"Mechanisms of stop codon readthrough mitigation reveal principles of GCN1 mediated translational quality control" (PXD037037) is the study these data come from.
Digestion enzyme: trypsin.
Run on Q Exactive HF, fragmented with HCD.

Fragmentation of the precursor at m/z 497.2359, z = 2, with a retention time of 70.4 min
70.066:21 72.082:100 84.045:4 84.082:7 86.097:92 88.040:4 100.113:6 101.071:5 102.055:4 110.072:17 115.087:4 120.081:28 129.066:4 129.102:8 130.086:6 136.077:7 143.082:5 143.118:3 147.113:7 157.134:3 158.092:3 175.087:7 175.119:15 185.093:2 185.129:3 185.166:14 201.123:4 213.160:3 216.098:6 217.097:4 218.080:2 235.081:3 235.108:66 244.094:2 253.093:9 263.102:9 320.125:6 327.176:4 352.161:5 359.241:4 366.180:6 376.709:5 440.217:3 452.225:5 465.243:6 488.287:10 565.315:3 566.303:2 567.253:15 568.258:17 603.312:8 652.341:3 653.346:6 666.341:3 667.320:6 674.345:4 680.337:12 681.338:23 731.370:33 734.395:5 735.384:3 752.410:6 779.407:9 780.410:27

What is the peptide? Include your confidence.
DFGADEALR
Chance of being right: 0.99
Close rivals: -

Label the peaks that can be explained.
84.045: imm(E-H2O), 86.097: imm(L/I), 88.040: a1+, 102.055: imm(E), 120.081: imm(F), 158.092: y1-NH3+, 175.119: y1+, 235.108: a2+, 244.094: int(GAD), 263.102: b2+, 320.125: b3+, 359.241: y3+, 488.287: y4+, 603.312: y5+, 674.345: y6+, 731.370: y7+

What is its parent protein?
Delta(3,5)-Delta(2,4)-dienoyl-CoA isomerase, mitochondrial (CELE_Y25C1A.13, Q9TYL2, Caenorhabditis elegans), residues 203 to 211.